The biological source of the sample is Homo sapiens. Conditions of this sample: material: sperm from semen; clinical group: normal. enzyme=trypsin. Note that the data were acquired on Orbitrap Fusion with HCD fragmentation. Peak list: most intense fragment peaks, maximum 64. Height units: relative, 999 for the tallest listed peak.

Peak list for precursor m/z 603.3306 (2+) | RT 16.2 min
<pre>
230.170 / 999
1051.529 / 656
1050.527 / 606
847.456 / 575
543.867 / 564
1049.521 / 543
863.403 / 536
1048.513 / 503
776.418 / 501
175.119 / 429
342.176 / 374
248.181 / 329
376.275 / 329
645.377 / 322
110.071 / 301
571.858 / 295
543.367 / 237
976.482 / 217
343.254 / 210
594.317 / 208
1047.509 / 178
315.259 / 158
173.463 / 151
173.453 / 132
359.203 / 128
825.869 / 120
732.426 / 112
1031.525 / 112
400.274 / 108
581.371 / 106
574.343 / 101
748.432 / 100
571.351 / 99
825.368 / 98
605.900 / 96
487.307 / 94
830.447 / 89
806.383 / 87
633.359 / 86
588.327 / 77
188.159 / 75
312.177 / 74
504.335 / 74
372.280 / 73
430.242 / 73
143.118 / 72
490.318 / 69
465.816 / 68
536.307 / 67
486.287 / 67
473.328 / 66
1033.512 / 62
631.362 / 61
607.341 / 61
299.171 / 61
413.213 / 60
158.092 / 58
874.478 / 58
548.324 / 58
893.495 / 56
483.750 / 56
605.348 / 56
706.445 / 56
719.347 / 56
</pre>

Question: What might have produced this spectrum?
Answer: [TMT6plex]-LGSSAMAPSR 99%

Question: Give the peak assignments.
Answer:
  158.092 y1-NH3
  175.119 y1
  230.170 cleaved tag
  315.259 a1
  342.176 y3-NH3
  343.254 b1
  359.203 y3
  372.280 a2
  400.274 b2
  413.213 y4-NH3
  430.242 y4
  487.307 b3
  574.343 b4
  594.317 p-H2O(2+)
  645.377 b5
  719.347 y7
  776.418 b6
  806.383 y8
  847.456 b7
  863.403 y9

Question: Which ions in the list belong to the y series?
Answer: y1, y3, y4, y7, y8 and y9.

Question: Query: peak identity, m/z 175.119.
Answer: m/z 175.119 is y1: the last residue (R), charge 1+.